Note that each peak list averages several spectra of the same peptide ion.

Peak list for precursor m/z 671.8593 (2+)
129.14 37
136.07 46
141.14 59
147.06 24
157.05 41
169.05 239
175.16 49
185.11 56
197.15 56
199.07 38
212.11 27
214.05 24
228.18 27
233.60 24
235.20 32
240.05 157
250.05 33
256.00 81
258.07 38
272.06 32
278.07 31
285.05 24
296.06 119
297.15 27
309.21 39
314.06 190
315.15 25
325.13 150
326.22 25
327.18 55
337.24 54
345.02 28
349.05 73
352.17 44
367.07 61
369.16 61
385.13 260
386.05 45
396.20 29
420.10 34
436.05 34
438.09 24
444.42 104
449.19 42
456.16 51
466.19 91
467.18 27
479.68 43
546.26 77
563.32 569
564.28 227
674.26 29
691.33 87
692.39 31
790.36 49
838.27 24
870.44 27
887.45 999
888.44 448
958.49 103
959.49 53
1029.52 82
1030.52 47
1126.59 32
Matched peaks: 175.16 -> y1+, 272.06 -> y2+, 369.16 -> y3+, 466.19 -> y4+, 563.32 -> y5+, 691.33 -> y6+, 790.36 -> y7+, 887.45 -> y8+, 444.42 -> y8++, 958.49 -> y9+, 479.68 -> y9++, 1029.52 -> y10+, 1126.59 -> y11+, 314.06 -> b3+, 385.13 -> b4+, 456.16 -> b5+, 157.05 -> y1-H2O+, 352.17 -> y3-NH3+, 449.19 -> y4-NH3+, 546.26 -> y5-NH3+, 674.26 -> y6-NH3+, 870.44 -> y8-NH3+, 199.07 -> b2-H2O+, 296.06 -> b3-H2O+, 367.07 -> b4-H2O+, 438.09 -> b5-H2O+, 386.05 -> b4+ isotope, 467.18 -> y4+ isotope, 564.28 -> y5+ isotope, 692.39 -> y6+ isotope, 888.44 -> y8+ isotope, 959.49 -> y9+ isotope, 1030.52 -> y10+ isotope
Match: (ac)-SSPAAPVQPPPPR (0.99)
Modified residues: acetylation on the N-terminus
Molecular formula: C60H95N17O18
Share of listed intensity explained: 72%
Order not shown by the fragments: S1-S2

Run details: Source species: Zea mays. Spectra were acquired by HCD fragmentation. MS2 resolution: low (0.5 m/z tolerance).